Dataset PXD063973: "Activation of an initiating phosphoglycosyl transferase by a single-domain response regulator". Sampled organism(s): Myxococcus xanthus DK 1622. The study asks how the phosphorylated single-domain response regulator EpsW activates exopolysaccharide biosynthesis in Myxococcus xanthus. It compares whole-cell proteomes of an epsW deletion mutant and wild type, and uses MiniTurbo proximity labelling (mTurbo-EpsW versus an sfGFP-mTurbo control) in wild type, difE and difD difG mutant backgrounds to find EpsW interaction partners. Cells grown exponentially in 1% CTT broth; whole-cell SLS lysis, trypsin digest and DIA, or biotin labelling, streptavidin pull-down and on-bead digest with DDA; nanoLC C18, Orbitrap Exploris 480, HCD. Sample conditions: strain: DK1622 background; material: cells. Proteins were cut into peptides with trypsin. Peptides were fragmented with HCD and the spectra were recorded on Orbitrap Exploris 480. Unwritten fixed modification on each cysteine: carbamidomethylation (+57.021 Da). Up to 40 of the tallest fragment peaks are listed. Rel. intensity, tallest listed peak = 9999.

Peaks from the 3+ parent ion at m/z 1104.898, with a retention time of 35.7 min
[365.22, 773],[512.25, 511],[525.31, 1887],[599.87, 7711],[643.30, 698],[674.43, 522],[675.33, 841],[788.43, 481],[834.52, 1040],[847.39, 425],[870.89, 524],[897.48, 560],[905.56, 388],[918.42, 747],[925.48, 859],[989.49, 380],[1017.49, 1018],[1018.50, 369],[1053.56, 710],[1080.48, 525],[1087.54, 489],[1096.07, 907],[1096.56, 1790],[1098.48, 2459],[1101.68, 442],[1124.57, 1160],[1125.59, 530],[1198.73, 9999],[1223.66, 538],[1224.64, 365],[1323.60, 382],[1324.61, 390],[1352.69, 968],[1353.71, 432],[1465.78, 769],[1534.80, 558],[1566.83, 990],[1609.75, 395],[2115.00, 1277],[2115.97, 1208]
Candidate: GPAADAGASSQGGAPGAGTQMFGAVPPVAPVIPPVGR (prob. 0.60)
Measured neutral mass: 3311.672 Da
Fragment assignments:
ion	m/z
y5	525.31
y8	834.52
y9	905.56
y11	1101.68
y12	1198.73
y12 2+	599.87
b14	1098.48
b17	1323.60
b14-H2O	1080.48
internal AVPP	365.22
internal PGAGTQ	512.25
b17 13C	1324.61